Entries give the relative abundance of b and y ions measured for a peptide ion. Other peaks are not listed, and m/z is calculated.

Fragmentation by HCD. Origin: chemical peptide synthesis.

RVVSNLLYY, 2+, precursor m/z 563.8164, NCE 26
182.081 = 190 (y1)
335.206 = 80 (b6²⁺)
345.145 = 440 (y2)
355.245 = 10 (b3)
391.748 = 90 (b7²⁺)
473.279 = 20 (b8²⁺)
556.320 = 90 (b5)
669.404 = 390 (b6)
782.488 = 1000 (b7)
945.552 = 220 (b8)

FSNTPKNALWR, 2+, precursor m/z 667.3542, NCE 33
175.119 = 200 (y1)
235.108 = 100 (b2)
338.177 = 30 (b6²⁺)
349.151 = 70 (b3)
361.198 = 70 (y2)
394.232 = 30 (y6²⁺)
442.759 = 180 (y7²⁺)
450.198 = 70 (b4)
474.282 = 60 (y3)
493.283 = 80 (y8²⁺)
545.319 = 80 (y4)
550.304 = 90 (y9²⁺)
593.820 = 200 (y10²⁺)
659.362 = 250 (y5)
787.457 = 80 (y6)
789.389 = 10 (b7)
860.426 = 20 (b8)
884.510 = 1000 (y7)
973.510 = 30 (b9)
985.558 = 110 (y8)
1099.601 = 90 (y9)
1186.633 = 20 (y10)

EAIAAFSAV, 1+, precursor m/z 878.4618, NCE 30
189.123 = 232 (y2)
201.087 = 821 (b2)
276.155 = 326 (y3)
314.171 = 758 (b3)
385.208 = 737 (b4)
423.224 = 242 (y4)
456.245 = 1000 (b5)
603.314 = 253 (b6)
690.346 = 232 (b7)

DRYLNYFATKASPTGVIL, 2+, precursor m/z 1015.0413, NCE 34
132.102 = 40 (y1)
245.186 = 320 (y2)
272.135 = 200 (b2)
435.199 = 150 (b3)
548.283 = 330 (b4)
572.775 = 80 (b9²⁺)
599.376 = 510 (y6)
636.822 = 50 (b10²⁺)
662.326 = 470 (b5)
672.341 = 410 (b11²⁺)
686.408 = 130 (y7)
715.857 = 460 (b12²⁺)
764.383 = 110 (b13²⁺)
814.907 = 80 (b14²⁺)
825.389 = 650 (b6)
843.418 = 190 (b15²⁺)
885.540 = 130 (y9)
892.952 = 370 (b16²⁺)
949.494 = 220 (b17²⁺)
957.528 = 90 (y17²⁺)
972.457 = 810 (b7)
986.588 = 90 (y10)
1043.495 = 1000 (b8)
1144.542 = 940 (b9)
1272.637 = 560 (b10)
1343.674 = 250 (b11)
1430.706 = 240 (b12)

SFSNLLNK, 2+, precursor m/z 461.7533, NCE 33
147.113 = 170 (y1)
235.108 = 410 (b2)
261.156 = 830 (y2)
322.140 = 40 (b3)
374.240 = 450 (y3)
418.237 = 20 (y7²⁺)
436.183 = 10 (b4)
487.324 = 190 (y4)
549.267 = 30 (b5)
601.367 = 160 (y5)
688.399 = 1000 (y6)
835.467 = 30 (y7)

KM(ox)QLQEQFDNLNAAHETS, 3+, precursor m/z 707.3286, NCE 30
106.050 = 180 (y1)
207.098 = 60 (y2)
259.144 = 60 (b4²⁺)
276.138 = 230 (b2)
323.173 = 220 (b5²⁺)
387.694 = 380 (b6²⁺)
404.196 = 290 (b3)
451.724 = 140 (b7²⁺)
473.199 = 650 (y4)
517.280 = 640 (b4)
525.258 = 130 (b8²⁺)
544.236 = 400 (y5)
582.771 = 80 (b9²⁺)
615.273 = 420 (y6)
639.793 = 60 (b10²⁺)
645.339 = 740 (b5)
696.335 = 280 (b11²⁺)
729.316 = 1000 (y7)
774.381 = 480 (b6)
842.400 = 360 (y8)
902.440 = 550 (b7)
956.443 = 250 (y9)
957.444 = 140 (b16²⁺)
1071.470 = 400 (y10)
1218.539 = 200 (y11)
1278.578 = 70 (b10)

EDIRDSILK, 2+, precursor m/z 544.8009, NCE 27
147.113 = 370 (y1)
260.197 = 200 (y2)
415.206 = 10 (b7²⁺)
422.766 = 1000 (y7²⁺)
460.313 = 60 (y4)
480.280 = 40 (y8²⁺)
514.262 = 30 (b4)
575.340 = 20 (y5)
629.289 = 70 (b5)
716.321 = 50 (b6)
731.441 = 10 (y6)
829.405 = 360 (b7)
942.489 = 350 (b8)

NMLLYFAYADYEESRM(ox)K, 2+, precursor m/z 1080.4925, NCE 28
246.091 = 500 (b2)
359.175 = 1000 (b3)
472.259 = 562 (b4)
537.281 = 125 (y4)
635.322 = 250 (b5)
666.324 = 62 (y5)
763.335 = 125 (y12²⁺)
782.391 = 125 (b6)
795.367 = 125 (y6)
844.867 = 250 (y13²⁺)
853.428 = 125 (b7)
901.409 = 188 (y14²⁺)
957.951 = 188 (y15²⁺)
958.430 = 500 (y7)
1016.491 = 125 (b8)
1073.457 = 188 (y8)
1144.494 = 312 (y9)
1307.557 = 312 (y10)
1378.594 = 312 (y11)
1525.663 = 250 (y12)
1688.726 = 125 (y13)

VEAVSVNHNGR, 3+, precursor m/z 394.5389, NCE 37
175.119 = 260 (y1)
229.118 = 390 (b2)
232.140 = 270 (y2)
242.125 = 150 (y4²⁺)
299.146 = 200 (y5²⁺)
300.155 = 80 (b3)
346.183 = 370 (y3)
348.680 = 90 (y6²⁺)
392.196 = 240 (y7²⁺)
441.731 = 40 (y8²⁺)
483.242 = 500 (y4)
597.285 = 920 (y5)
696.354 = 300 (y6)
783.386 = 1000 (y7)
882.454 = 100 (y8)